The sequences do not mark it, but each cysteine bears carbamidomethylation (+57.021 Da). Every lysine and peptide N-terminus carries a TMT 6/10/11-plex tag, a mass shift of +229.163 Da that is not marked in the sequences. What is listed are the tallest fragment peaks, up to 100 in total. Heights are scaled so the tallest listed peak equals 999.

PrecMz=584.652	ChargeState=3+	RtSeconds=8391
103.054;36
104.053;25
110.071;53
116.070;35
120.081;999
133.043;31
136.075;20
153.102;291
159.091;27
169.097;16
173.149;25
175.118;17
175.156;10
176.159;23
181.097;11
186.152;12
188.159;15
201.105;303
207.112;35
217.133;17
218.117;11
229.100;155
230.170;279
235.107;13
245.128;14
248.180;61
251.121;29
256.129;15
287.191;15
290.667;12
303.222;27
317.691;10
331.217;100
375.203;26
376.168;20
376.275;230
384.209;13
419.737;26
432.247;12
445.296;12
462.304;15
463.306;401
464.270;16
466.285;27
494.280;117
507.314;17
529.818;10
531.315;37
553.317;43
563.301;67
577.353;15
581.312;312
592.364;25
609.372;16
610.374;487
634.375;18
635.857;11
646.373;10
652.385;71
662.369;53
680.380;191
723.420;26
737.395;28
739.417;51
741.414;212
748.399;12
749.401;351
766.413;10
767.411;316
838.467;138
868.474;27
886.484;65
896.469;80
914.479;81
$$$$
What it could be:
#1 TYSVSFPMFSK	99%
Elemental formula: C77[13C]8H128N14[15N]2O21S
Monoisotopic mass: 1750.9370 Da
Bond coverage: 10 of 10
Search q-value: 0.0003
Source protein: Glutathione peroxidase 7 (Gpx7, Q99LJ6)
Protein's organism: Mus musculus
Residues the ladder does not order: none
Annotated peaks: {"y1": 376.28, "y2": 463.31, "y3": 610.37, "y4": 741.41, "y5": 838.47, "y5^2+": 419.74, "b1": 331.22, "b2": 494.28, "b3": 581.31, "b4": 680.38, "b5": 767.41, "b6": 914.48, "y2-18": 445.30, "y3-18": 592.36, "b3-18": 563.30, "b4-18": 662.37, "b5-18": 749.40, "b6-18": 896.47, "a1": 303.22, "a2": 466.29, "a3": 553.32, "a4": 652.39, "a5": 739.42, "a6": 886.48, "internal-PM-28": 201.11, "internal-SF-28": 207.11, "internal-FP-28": 217.13, "internal-PM": 229.10, "internal-SF": 235.11, "internal-FP": 245.13, "internal-FPM": 376.17, "immonium M": 104.05, "immonium F": 120.08, "immonium Y": 136.08, "cleaved tag": 230.17}

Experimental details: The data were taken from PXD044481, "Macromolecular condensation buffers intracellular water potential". Taxon: Mus musculus. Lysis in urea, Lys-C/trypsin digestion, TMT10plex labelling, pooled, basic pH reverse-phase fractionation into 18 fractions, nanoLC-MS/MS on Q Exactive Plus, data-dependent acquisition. Proteins were proteolysed with trypsin. Peptides were fragmented with HCD.